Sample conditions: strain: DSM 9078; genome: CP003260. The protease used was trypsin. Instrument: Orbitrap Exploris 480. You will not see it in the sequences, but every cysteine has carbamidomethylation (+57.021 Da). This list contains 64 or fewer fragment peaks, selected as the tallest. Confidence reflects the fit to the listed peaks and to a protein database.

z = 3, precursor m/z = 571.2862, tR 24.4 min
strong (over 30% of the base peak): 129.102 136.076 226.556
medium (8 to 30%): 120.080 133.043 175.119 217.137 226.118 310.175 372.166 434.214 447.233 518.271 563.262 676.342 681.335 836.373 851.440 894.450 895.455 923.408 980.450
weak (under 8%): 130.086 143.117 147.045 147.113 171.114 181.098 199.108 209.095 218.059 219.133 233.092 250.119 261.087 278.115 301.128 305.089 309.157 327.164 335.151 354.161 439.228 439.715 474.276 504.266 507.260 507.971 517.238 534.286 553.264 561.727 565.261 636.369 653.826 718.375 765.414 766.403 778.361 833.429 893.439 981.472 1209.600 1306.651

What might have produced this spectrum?
YNKPTQEGLYAHYK
Confidence: 99%
Close rivals: nothing close

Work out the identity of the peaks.
y1-H2O = 129.102, y1-NH3 = 130.086, immonium Y = 136.076, y1 = 147.113, a2 = 250.119, b2-NH3 = 261.087, b2 = 278.115, internal PTQ-H2O = 309.157, y2 = 310.175, internal PTQ = 327.164, internal YAH = 372.166, y3 = 447.233, b9-H2O++ = 507.260, y4 = 518.271, y11++ = 653.826, y5 = 681.335, y7 = 851.440, y10 = 1209.600, y11 = 1306.651

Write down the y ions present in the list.
y1, y2, y3, y4, y5, y7, y10 and y11.